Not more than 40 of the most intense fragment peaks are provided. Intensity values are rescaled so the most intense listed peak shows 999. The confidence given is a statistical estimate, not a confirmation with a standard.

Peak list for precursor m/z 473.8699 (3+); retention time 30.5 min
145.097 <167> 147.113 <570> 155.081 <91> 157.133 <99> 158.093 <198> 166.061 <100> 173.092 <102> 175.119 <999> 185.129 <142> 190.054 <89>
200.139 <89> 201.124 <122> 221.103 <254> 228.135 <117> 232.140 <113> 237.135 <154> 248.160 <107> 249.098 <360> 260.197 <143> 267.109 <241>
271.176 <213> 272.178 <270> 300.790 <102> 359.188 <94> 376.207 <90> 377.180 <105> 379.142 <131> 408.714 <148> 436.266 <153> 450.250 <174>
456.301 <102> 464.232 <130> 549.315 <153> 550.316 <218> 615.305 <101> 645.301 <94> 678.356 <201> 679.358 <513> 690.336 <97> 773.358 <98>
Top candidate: VQFC(+57.02)HEDDNQK [toss-up]
Fragment ions: 147.113 y1, 200.139 a2, 228.135 b2

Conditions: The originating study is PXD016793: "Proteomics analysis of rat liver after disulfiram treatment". Taxonomy: Rattus norvegicus. Sample details: strain: Sprague-Dawley; material: liver; treatment: none (standard diet alone); dose: 0 mg/kg body weight; medium: standard diet; time: 12 weeks. The protease here was trypsin. How were the spectra acquired? On Q Exactive, using HCD.